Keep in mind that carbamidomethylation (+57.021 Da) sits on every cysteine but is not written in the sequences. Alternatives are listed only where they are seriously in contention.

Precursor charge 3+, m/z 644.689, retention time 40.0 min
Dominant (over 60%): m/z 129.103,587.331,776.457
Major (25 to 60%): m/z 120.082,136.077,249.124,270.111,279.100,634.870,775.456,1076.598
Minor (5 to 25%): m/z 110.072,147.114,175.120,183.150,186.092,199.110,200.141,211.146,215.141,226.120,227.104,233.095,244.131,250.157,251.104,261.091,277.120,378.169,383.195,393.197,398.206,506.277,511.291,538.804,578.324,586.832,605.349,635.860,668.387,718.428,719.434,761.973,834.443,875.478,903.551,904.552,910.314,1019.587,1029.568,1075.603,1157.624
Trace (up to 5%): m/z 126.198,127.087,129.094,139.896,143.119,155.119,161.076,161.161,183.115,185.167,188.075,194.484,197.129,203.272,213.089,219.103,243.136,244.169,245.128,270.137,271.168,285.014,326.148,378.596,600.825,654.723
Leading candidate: (carb)-MKESKLPGDKGLVLMSR
Confidence: firm, 99%
Competing matches: none
Modifications: carbamylation on the N-terminus | Theoretical neutral mass: 1931.0332 Da | Backbone bonds with an ion: 9 of 16 | Source protein: Calnexin (CANX, P27824) | Neutral mass: 1931.045 Da
Peak identities: 175.120: y1, 393.197: y3, 506.277: y4, 605.349: y5, 718.428: y6, 775.456: y7, 903.551: y8, 1075.603: y10, 586.832: y11^2, 245.128: y2-NH3, 587.331: y5-H2O, 578.324: y11-NH3^2, 270.111: internal PGD, 383.195: internal LPGD, 398.206: internal PGDK

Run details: The analysed material came from Homo sapiens. Fragmentation was done with HCD.